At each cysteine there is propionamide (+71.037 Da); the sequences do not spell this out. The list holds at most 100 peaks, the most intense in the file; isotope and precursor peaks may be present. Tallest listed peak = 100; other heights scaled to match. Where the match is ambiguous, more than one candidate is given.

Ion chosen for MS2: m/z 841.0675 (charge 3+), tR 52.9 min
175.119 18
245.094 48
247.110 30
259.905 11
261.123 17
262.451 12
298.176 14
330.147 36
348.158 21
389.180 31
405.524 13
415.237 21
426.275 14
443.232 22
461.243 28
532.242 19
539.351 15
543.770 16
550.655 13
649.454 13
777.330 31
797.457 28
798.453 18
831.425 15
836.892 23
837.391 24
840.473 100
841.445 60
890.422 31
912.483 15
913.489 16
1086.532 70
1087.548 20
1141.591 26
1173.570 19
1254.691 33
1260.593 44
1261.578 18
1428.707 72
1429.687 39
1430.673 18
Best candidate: VM(ox)TIPYQPM(ox)PASSPVICAGGQDR [99%]
Chemical formula: C107H173N29O35S3
Calculated monoisotopic mass: 2520.1811 Da
Error: -0.2 ppm
Matched intensity: 55%
Backbone bonds with an ion: 12 of 22
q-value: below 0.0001
Organism: Bos taurus
Observed mass: 2520.181 Da
Peak labels:
175.119 → y1
532.242 → y5
777.330 → y7
890.422 → y8
1086.532 → y10
543.770 → y10 2+
1173.570 → y11
1260.593 → y12
1428.707 → y14
836.892 → y16 2+
247.110 → b2
348.158 → b3
461.243 → b4
1261.578 → b11
330.147 → b3-H2O
443.232 → b4-H2O
245.094 → int(PM(ox))
261.123 → int(PY)
389.180 → int(PYQ)
837.391 → y16 2+ M+1

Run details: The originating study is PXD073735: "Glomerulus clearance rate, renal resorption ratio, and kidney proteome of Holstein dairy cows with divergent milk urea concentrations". Taxon: Bos taurus. Sample details: strain: German Holstein; material: kidney cortex and medulla; medium: total mixed ration, 15% crude protein. Digestion enzyme: trypsin. Instrument used: Q Exactive HF.